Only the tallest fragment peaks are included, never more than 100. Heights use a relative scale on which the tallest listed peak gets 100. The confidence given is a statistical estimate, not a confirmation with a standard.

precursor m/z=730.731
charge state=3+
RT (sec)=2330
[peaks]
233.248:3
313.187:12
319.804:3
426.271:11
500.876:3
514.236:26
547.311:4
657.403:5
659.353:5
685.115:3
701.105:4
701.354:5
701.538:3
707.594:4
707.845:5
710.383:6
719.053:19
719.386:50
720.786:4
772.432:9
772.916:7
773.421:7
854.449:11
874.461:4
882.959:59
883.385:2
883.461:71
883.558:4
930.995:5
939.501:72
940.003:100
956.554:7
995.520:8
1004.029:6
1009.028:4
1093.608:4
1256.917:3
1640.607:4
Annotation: b2 313.187; b3 426.271; y10++ 547.311; y7 657.403; y12++ 659.353; y8 772.432; y14++ 772.916; y14++ M+1 773.421; y15++ 854.449; y16++ 882.959; y16++ M+1 883.461; y17-NH3++ 930.995; y17++ 939.501; y17++ M+1 940.003; y9 956.554; y10 1093.608
Candidate: K[+56.0262]QIGYNLSHHK[+56.0262]DAGGAIIR, 90%
PTMs: propionylation on K1 and propionylation on K11
Matched intensity: 69%
Bonds covered: 9 of 18
Order not shown by the fragments: K1-Q2, N6-L7, S8-H9, A13-R19

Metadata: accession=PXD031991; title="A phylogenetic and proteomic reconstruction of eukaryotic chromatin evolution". Experimental condition: organism: Acanthamoeba castellanii; extract: acid-extracted histones. Proteolysis was carried out with trypsin. The instrument in this experiment was Orbitrap Fusion Lumos; ions were fragmented by CID.